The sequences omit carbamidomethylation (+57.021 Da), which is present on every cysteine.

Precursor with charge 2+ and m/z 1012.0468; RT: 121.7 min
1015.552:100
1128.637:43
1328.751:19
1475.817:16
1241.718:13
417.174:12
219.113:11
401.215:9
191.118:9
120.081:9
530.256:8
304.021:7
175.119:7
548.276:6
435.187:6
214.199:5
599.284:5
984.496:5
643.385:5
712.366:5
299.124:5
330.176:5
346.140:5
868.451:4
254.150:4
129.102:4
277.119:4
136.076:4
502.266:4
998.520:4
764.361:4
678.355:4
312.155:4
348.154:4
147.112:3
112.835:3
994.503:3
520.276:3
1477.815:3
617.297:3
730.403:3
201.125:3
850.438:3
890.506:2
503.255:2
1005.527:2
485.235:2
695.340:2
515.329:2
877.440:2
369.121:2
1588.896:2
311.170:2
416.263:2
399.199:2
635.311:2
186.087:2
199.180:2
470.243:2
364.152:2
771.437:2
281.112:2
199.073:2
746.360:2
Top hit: AFESIFSIIPTSSGAVQIR [99%]
Modified residues: none
Theoretical neutral mass: 2022.0786 Da
Cleavages seen: 12 of 18
Neutral mass: 2022.079 Da
Stretches of unproven order: A1-F2, P10-S13, G14-A15, Q17-I18
Peak annotations:
120.081 Imm-F
175.119 y1+
191.118 a2+
201.125 int SI
219.113 b2+
277.119 int FE
346.140 int FES-H2O
348.154 b3+
364.152 int FES
416.263 y3+
417.174 b4-H2O+
435.187 b4+
515.329 y4+
520.276 a5+
530.256 b5-H2O+
548.276 b5+
643.385 y6+
695.340 b6+
764.361 b7-H2O+
877.440 b8-H2O+
998.520 y10-NH3+
1015.552 y10+
1128.637 y11+
1241.718 y12+
1328.751 y13+
1475.817 y14+
1588.896 y15+

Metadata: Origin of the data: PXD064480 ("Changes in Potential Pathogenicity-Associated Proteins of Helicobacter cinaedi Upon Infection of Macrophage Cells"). Species: Helicobacter cinaedi CCUG 18818 = ATCC BAA-847. Conditions of this sample: strain: ATCC BAA-847. The proteins were cleaved with trypsin. MS/MS acquired on Q Exactive HF.